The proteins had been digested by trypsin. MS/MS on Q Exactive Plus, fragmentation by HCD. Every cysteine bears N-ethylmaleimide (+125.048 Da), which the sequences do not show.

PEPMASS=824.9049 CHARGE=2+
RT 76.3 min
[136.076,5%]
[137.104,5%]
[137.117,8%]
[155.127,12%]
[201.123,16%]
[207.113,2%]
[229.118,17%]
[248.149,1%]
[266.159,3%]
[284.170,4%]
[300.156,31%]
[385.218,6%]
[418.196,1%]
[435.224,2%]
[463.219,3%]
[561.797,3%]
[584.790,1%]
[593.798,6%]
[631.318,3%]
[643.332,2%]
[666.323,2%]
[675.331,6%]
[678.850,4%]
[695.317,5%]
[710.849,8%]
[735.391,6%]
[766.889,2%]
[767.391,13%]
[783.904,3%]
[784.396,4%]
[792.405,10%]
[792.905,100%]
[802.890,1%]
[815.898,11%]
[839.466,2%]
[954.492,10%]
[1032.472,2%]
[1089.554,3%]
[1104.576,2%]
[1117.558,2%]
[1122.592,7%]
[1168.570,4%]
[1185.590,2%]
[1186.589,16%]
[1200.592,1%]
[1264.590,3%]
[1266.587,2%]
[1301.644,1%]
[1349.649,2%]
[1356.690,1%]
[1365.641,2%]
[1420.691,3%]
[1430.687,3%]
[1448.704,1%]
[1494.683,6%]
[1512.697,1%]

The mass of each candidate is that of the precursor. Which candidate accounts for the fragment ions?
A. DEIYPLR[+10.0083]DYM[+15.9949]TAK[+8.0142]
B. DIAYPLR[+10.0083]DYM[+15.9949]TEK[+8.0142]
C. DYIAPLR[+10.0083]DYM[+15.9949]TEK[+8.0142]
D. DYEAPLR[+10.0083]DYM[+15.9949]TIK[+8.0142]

B, peptide DIAYPLR[+10.0083]DYM[+15.9949]TEK[+8.0142]. Match counts for b and y ions: 3 for A, 20 for B, 15 for C and 3 for D.

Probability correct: 99%
Peak identities: 136.076 [immonium Y]; 137.117 [y(1)-H2O+]; 155.127 [y(1)+]; 201.123 [a(2)+]; 229.118 [b(2)+]; 266.159 [y(2)-H2O+]; 284.170 [y(2)+]; 300.156 [b(3)+]; 385.218 [y(3)+]; 435.224 [a(4)+]; 463.219 [b(4)+]; 561.797 [y(9)-CH4SO++]; 584.790 [y(9)-H2O++]; 593.798 [y(9)++]; 631.318 [y(5)-CH4SO+]; 643.332 [y(10)-CH4SO++]; 666.323 [y(10)-H2O++]; 675.331 [y(10)++]; 678.850 [y(11)-CH4SO++]; 695.317 [y(5)+]; 710.849 [y(11)++]; 735.391 [y(12)-CH4SO++]; 767.391 [y(12)++]; 792.905 [parent-CH4SO++]; 815.898 [parent-H2O++]; 839.466 [b(7)+]; 954.492 [b(8)+]; 1089.554 [a(9)+]; 1117.558 [b(9)+]; 1122.592 [y(9)-CH4SO+]; 1168.570 [y(9)-H2O+]; 1186.589 [y(9)+]; 1200.592 [b(10)-CH4SO+]; 1264.590 [b(10)+]; 1301.644 [b(11)-CH4SO+]; 1349.649 [y(10)+]; 1356.690 [y(11)-CH4SO+]; 1365.641 [b(11)+]; 1420.691 [y(11)+]; 1430.687 [b(12)-CH4SO+]; 1494.683 [b(12)+]